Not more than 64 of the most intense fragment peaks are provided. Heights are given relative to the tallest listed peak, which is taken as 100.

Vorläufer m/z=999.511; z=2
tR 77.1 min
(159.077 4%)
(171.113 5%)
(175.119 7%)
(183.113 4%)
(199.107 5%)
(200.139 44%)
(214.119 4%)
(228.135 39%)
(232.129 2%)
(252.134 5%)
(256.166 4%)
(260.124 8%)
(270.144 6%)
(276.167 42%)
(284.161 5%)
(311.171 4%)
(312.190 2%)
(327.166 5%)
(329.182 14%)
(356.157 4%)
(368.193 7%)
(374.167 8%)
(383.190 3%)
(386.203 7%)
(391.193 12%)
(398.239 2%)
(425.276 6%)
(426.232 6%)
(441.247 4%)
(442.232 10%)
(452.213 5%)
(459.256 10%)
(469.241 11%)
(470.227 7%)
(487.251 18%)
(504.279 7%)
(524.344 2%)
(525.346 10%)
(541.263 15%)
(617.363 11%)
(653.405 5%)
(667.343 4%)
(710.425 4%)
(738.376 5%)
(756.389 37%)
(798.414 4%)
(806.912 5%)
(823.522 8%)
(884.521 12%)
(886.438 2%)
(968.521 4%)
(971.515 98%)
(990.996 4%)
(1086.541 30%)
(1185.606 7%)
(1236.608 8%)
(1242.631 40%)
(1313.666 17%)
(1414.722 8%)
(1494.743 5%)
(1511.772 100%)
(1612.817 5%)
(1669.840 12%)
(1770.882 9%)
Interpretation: NITGTPTAGVDPQELIDTR (very likely) / NITGTPTAGVDPQELLDTR (long shot)
Mass alone cannot separate the I and L versions.
Elemental formula: C84H140N24O32 | Theoretical neutral mass: 1997.0065 Da | Bonds covered: 15 of 18
What each peak is under the best match: 159.077 -> int. TG, 171.113 -> int. TP-CO, 175.119 -> y1, 199.107 -> int. TP, 200.139 -> a2, 228.135 -> b2, 252.134 -> int. PTA-H2O, 260.124 -> int. TGT, 270.144 -> int. PTA, 276.167 -> y2, 311.171 -> b3-H2O, 327.166 -> int. PTAG, 329.182 -> b3, 368.193 -> b4-H2O, 374.167 -> y3-NH3, 386.203 -> b4, 391.193 -> y3, 426.232 -> int. PTAGV, 459.256 -> a5, 469.241 -> b5-H2O, 470.227 -> b5-NH3, 487.251 -> b5, 504.279 -> y4, 541.263 -> int. PTAGVD, 617.363 -> y5, 667.343 -> b7-H2O, 738.376 -> b8-H2O, 756.389 -> b8, 806.912 -> y15++, 971.515 -> y8, 990.996 -> p-NH3++, 1086.541 -> y9, 1185.606 -> y10, 1242.631 -> y11, 1313.666 -> y12, 1414.722 -> y13, 1494.743 -> b15, 1511.772 -> y14, 1612.817 -> y15, 1669.840 -> y16, 1770.882 -> y17

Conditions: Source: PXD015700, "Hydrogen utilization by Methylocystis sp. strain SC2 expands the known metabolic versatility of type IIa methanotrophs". Material from Methylocystis hydrogenophila was analysed. Recorded for this sample: strain: SC2; material: cells. Proteins were proteolysed with trypsin. Instrument for these spectra: Q Exactive.